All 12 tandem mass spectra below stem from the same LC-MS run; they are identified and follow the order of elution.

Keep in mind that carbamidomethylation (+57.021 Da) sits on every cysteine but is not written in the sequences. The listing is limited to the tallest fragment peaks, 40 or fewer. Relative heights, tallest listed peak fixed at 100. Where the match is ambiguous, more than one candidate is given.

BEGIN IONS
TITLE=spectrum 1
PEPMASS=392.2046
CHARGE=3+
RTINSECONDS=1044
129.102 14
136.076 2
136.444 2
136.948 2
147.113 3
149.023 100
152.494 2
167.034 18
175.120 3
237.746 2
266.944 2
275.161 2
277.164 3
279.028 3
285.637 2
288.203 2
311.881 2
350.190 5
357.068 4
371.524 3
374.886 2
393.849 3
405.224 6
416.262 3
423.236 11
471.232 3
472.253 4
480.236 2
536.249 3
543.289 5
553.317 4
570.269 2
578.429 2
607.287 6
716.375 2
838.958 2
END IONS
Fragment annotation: 136.076: immonium Y, 175.120: y1, 277.164: y4²⁺, 288.203: y2, 416.262: y3, 471.232: y7-H2O²⁺, 480.236: y7²⁺, 553.317: y4, 716.375: y5
Candidates, best first: {"SKENYHQIR": 0.90}
Modifications: none | Chemical formula: C50H79N17O16 | Precursor error: +2.5 ppm | Share of listed intensity explained: 10% | Bonds covered: 6 of 8 | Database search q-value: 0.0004 | Precursor neutral mass: 1173.592 Da
Further peaks fit a co-eluting peptide: HVSVM[Oxidation]AGM[Oxidation]GQK, 3+, precursor 392.85. Ions: 147.113: y1, 423.236: b4, 536.249: y5, 570.269: b5, 607.287: y6

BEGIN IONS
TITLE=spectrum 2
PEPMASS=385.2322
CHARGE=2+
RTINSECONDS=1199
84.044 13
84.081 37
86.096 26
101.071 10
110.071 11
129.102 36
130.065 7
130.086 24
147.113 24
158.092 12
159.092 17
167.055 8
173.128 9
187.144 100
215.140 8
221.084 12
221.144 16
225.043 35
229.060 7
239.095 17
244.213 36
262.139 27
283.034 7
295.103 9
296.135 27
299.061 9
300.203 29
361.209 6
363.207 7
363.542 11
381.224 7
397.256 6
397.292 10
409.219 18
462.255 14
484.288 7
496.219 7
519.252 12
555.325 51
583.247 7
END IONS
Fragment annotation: 84.081: immonium K-NH3, 86.096: immonium L/I, 110.071: immonium H, 129.102: y1-H2O, 130.086: y1-NH3, 147.113: y1, 187.144: a2, 215.140: b2, 296.135: int. ASH, 397.256: y3, 409.219: int. IASH, 484.288: y4, 555.325: y5
Candidates, best first: {"TIASHIK": 0.98}
Modifications: none | Chemical formula: C34H60N10O10 | Precursor error: +0.6 ppm | Share of listed intensity explained: 51% | Bonds covered: 4 of 6 | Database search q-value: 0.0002 | Precursor neutral mass: 768.450 Da

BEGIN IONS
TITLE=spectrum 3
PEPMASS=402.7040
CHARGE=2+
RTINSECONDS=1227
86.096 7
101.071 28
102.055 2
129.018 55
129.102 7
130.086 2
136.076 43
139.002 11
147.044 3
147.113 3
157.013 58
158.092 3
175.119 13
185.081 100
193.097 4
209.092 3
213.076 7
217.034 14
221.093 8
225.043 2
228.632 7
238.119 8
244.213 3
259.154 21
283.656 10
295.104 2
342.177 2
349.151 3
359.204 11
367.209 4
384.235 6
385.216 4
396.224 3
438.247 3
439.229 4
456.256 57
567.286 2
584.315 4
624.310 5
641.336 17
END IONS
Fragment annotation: 101.071: immonium Q, 136.076: immonium Y, 158.092: y1-NH3, 175.119: y1, 193.097: a2, 221.093: b2, 228.632: y4²⁺, 283.656: y5-H2O²⁺, 342.177: y3-NH3, 349.151: b3, 359.204: y3, 438.247: y4-H2O, 439.229: y4-NH3, 456.256: y4, 567.286: y5-NH3, 584.315: y5, 624.310: y6-NH3, 641.336: y6
Candidates, best first: {"YGQPPSR": 0.99}
Modifications: none | Chemical formula: C35H53N11O11 | Precursor error: +1.0 ppm | Share of listed intensity explained: 41% | Bonds covered: 5 of 6 | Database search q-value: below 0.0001 | Precursor neutral mass: 803.393 Da

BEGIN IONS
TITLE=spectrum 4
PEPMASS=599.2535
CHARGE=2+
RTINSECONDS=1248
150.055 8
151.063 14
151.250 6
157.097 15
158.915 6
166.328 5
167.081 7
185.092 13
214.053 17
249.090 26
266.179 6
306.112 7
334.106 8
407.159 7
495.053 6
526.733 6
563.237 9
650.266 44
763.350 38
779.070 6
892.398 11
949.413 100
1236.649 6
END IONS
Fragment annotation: 185.092: b2-CH4SO, 249.090: b2, 306.112: b3, 334.106: int. M[Oxidation]GE, 563.237: y4, 650.266: y5, 763.350: y6, 892.398: y7, 949.413: y8
Candidates, best first: {"TM[Oxidation]GELSNNCR": 0.99}
Modifications: oxidation on M2 | Chemical formula: C44H76N16O19S2 | Precursor error: +0.9 ppm | Share of listed intensity explained: 69% | Bonds covered: 5 of 9 | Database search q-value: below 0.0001 | Precursor neutral mass: 1196.492 Da

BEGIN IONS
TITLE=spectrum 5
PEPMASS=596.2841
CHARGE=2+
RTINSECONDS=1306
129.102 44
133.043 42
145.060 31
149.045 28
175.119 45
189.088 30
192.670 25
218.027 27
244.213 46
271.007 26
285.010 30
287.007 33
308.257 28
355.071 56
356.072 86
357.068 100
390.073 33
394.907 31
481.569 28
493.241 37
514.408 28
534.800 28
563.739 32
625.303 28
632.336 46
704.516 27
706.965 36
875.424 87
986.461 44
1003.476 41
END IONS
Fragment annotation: 175.119: y1, 189.088: b2, 493.241: y8-H2O²⁺, 632.336: y5, 875.424: y7, 986.461: y8-NH3, 1003.476: y8
Candidates, best first: {"TSQNENETLR": 0.90}
Modifications: none | Chemical formula: C46H78N16O21 | Precursor error: +0.8 ppm | Share of listed intensity explained: 27% | Bonds covered: 4 of 9 | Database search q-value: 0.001 | Precursor neutral mass: 1190.554 Da

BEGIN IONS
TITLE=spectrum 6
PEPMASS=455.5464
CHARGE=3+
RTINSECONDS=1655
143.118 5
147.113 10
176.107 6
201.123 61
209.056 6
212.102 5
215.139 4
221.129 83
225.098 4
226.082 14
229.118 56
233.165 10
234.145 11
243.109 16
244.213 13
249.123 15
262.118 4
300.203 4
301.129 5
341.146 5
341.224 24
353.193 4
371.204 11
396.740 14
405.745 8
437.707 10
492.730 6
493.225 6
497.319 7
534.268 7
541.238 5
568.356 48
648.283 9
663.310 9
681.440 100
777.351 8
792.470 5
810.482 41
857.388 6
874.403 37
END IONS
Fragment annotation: 147.113: y1, 221.129: a2, 234.145: y2, 249.123: b2, 341.146: int. PNE, 353.193: y3-H2O, 371.204: y3, 437.707: y7²⁺, 492.730: y8-H2O²⁺, 493.225: y8-NH3²⁺, 534.268: y4, 663.310: y5, 777.351: y6, 874.403: y7
Candidates, best first: {"TFNQPNEYHSK": 0.99}
Modifications: none | Chemical formula: C60H85N17O20 | Precursor error: +1.2 ppm | Share of listed intensity explained: 32% | Bonds covered: 8 of 10 | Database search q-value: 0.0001 | Precursor neutral mass: 1363.617 Da
Further peaks fit a co-eluting peptide: VEIARPPK, 2+, precursor 455.28. Ions: 229.118: b2, 497.319: y4, 568.356: y5, 681.440: y6, 810.482: y7

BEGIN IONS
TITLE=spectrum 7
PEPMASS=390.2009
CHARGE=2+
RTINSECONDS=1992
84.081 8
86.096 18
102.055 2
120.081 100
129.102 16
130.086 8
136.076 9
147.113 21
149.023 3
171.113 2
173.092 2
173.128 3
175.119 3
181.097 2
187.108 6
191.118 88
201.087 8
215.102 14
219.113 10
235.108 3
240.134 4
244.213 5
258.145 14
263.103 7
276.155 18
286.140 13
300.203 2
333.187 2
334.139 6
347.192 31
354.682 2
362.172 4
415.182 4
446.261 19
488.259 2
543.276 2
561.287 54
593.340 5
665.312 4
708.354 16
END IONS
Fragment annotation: 84.081: immonium K-NH3, 102.055: immonium E, 120.081: immonium F, 129.102: y1-H2O, 130.086: y1-NH3, 147.113: y1, 171.113: int. VA, 173.092: int. AE-CO, 187.108: int. DV-CO, 191.118: a2, 201.087: int. AE, 215.102: int. DV, 219.113: b2, 235.108: int. FD-CO, 258.145: y2-H2O, 263.103: int. FD, 276.155: y2, 286.140: int. DVA, 334.139: b3, 347.192: y3, 354.682: y6²⁺, 362.172: int. FDV, 415.182: int. DVAE, 446.261: y4, 543.276: y5-H2O, 561.287: y5, 708.354: y6
Candidates, best first: {"AFDVAEK": 0.99}
Modifications: none | Chemical formula: C35H54N8O12 | Precursor error: +1.4 ppm | Share of listed intensity explained: 89% | Bonds covered: 6 of 6 | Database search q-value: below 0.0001 | Precursor neutral mass: 778.387 Da

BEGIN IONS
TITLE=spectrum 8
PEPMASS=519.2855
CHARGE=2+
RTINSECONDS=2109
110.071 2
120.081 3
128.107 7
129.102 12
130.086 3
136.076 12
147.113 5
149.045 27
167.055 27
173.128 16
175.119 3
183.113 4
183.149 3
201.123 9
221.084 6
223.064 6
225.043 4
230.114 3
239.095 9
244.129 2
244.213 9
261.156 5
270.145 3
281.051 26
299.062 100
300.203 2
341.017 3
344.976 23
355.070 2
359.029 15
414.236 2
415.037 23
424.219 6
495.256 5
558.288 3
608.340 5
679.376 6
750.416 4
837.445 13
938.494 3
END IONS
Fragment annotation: 129.102: y1-H2O, 130.086: y1-NH3, 136.076: immonium Y, 147.113: y1, 173.128: a2, 183.113: b2-H2O, 201.123: b2, 230.114: int. SAA, 244.129: y2-NH3, 261.156: y2, 270.145: b3-H2O, 424.219: y3, 495.256: y4, 608.340: y5, 679.376: y6, 750.416: y7, 837.445: y8, 938.494: y9
Candidates, best first: {"VTSAALAYNK": 0.99}
Modifications: none | Chemical formula: C46H76N12O15 | Precursor error: +1.1 ppm | Share of listed intensity explained: 28% | Bonds covered: 9 of 9 | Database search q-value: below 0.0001 | Precursor neutral mass: 1036.556 Da

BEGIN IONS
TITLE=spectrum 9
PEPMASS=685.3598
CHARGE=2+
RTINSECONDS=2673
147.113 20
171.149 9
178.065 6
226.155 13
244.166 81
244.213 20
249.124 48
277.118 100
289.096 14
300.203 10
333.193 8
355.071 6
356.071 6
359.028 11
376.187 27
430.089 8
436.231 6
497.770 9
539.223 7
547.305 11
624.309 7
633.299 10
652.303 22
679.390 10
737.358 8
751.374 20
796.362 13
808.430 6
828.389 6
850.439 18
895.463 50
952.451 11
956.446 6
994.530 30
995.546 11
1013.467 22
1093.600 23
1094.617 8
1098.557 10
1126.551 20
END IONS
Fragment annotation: 147.113: y1, 226.155: y2-H2O, 244.166: y2, 249.124: a2, 277.118: b2, 376.187: b3, 436.231: int. HQGI, 497.770: y9²⁺, 547.305: y10²⁺, 679.390: y6, 808.430: y7, 828.389: b7, 895.463: y8, 956.446: b8, 994.530: y9, 1013.467: b9, 1093.600: y10, 1098.557: a10, 1126.551: b10
Candidates, best first: {"FEVVSEHQGIPK": 0.99}
Modifications: none | Chemical formula: C62H96N16O19 | Precursor error: +0.9 ppm | Share of listed intensity explained: 68% | Bonds covered: 10 of 11 | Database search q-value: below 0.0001 | Precursor neutral mass: 1368.705 Da

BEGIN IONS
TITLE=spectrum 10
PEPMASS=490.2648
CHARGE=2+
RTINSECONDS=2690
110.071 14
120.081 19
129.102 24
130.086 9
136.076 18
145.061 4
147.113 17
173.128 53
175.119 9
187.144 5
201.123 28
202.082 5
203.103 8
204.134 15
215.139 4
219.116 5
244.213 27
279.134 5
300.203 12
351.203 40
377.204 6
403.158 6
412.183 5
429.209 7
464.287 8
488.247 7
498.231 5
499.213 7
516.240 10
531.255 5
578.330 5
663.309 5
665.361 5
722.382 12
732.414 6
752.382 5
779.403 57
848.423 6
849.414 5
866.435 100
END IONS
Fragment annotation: 120.081: immonium F, 129.102: y1-H2O, 130.086: y1-NH3, 145.061: int. SG, 147.113: y1, 173.128: a2, 201.123: b2, 202.082: int. SN, 204.134: y2, 351.203: y3, 464.287: y4, 488.247: a6, 498.231: b6-H2O, 499.213: b6-NH3, 516.240: b6, 578.330: y5, 665.361: y6, 722.382: y7, 779.403: y8, 848.423: y9-H2O, 849.414: y9-NH3, 866.435: y9
Candidates, best first: {"ISGGSNIFGK": 0.99}
Modifications: none | Chemical formula: C43H70N12O14 | Precursor error: +1.6 ppm | Share of listed intensity explained: 74% | Bonds covered: 9 of 9 | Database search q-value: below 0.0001 | Precursor neutral mass: 978.515 Da

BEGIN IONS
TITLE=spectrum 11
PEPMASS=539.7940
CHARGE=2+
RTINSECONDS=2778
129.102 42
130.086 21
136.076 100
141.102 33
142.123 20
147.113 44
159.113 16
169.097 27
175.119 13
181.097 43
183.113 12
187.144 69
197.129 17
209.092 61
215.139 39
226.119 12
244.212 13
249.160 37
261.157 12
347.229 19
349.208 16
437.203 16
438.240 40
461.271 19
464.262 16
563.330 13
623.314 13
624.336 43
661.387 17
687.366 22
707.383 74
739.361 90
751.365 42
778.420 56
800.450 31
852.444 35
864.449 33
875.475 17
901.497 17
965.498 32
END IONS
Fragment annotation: 129.102: y1-H2O, 130.086: y1-NH3, 147.113: y1, 187.144: a2, 197.129: b2-H2O, 215.139: b2, 261.157: y2, 687.366: y6-CH4SO, 751.365: y6, 800.450: y7-CH4SO, 864.449: y7, 901.497: y8-CH4SO, 965.498: y8
Candidates, best first: {"ITITEM[Oxidation]LNK": 0.99}
Modifications: oxidation on M6 | Chemical formula: C46H83N11O16S | Precursor error: -0.5 ppm | Share of listed intensity explained: 33% | Bonds covered: 5 of 8 | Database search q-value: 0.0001 | Precursor neutral mass: 1077.573 Da

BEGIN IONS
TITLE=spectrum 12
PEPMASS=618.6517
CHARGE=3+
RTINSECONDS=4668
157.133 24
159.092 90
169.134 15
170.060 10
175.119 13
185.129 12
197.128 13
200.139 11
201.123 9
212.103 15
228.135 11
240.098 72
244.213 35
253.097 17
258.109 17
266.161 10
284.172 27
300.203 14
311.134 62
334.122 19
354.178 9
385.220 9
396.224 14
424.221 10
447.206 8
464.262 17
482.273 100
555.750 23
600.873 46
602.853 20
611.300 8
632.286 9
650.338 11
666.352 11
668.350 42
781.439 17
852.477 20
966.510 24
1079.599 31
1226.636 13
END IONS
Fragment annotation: 157.133: int. AI-CO, 159.092: immonium W, 185.129: int. AI, 200.139: int. LN-CO, 228.135: int. LN, 240.098: b2-H2O, 258.109: b2, 266.161: y2-H2O, 284.172: y2, 311.134: b3-H2O, 334.122: int. WM[Oxidation], 385.220: y3, 424.221: b4-H2O, 447.206: int. IWM[Oxidation], 464.262: y4-H2O, 482.273: y4, 650.338: y5-H2O, 668.350: y5, 781.439: y6, 852.477: y7, 966.510: y8, 1079.599: y9, 1226.636: y10
Candidates, best first: {"EQAIWM[Oxidation]LNALWPTHK": 0.99}
Modifications: oxidation on M6 | Chemical formula: C86H128N22O22S | Precursor error: +2.1 ppm | Share of listed intensity explained: 70% | Bonds covered: 10 of 14 | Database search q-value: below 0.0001 | Precursor neutral mass: 1852.933 Da

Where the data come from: Taxon: Entamoeba histolytica HM-1:IMSS. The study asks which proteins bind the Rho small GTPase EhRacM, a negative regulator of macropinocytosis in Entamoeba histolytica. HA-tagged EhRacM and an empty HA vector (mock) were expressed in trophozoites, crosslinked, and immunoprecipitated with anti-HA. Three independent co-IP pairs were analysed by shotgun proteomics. Sample details: strain: HM-1:IMSS; material: trophozoites; genotype: HA-EhRacM overexpression; treatment: DSP crosslinking; medium: BIS medium; extract: anti-HA co-immunoprecipitation eluate. Enzyme: trypsin. Mass spectrometer: Orbitrap Fusion Lumos.